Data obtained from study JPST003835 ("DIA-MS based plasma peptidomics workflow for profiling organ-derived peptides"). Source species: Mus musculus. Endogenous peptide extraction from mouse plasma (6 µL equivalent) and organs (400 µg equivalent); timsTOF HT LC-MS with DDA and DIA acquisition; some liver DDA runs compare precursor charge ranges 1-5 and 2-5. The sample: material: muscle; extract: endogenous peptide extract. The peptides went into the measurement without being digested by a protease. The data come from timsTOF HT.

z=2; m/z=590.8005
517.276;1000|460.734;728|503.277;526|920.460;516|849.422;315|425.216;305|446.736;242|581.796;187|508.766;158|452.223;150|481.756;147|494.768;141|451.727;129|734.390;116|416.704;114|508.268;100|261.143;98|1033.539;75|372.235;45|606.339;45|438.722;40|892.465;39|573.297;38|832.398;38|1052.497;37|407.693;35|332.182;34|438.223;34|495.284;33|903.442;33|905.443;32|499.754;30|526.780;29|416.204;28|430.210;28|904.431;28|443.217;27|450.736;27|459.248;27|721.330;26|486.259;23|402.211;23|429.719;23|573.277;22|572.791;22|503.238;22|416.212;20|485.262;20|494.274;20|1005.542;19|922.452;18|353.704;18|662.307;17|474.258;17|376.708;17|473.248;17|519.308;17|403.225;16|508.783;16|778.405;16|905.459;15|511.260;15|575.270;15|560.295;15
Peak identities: 261.143 -> y2, 332.182 -> y3, 575.270 -> y5, 662.307 -> y6, 1052.497 -> y9, 372.235 -> b3, 519.308 -> b4, 606.339 -> b5, 734.390 -> b6, 849.422 -> b7, 425.216 -> b7²⁺, 920.460 -> b8, 460.734 -> b8²⁺, 1033.539 -> b9, 517.276 -> b9²⁺, 832.398 -> b7-NH3, 416.212 -> b7-H2O²⁺, 416.704 -> b7-NH3²⁺, 903.442 -> b8-NH3, 451.727 -> b8-H2O²⁺, 452.223 -> b8-NH3²⁺, 508.268 -> b9-H2O²⁺, 508.766 -> b9-NH3²⁺, 892.465 -> a8, 581.796 -> precursor-H2O²⁺
Ranking:
1) KSRFSQDALE [firm, 99%]
Mods: none; Monoisotopic mass: 1179.5884 Da; Mass error: -1.7 ppm; Matched intensity: 70%; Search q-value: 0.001; Precursor neutral mass: 1179.586 Da; Stretches of unproven order: S2-R3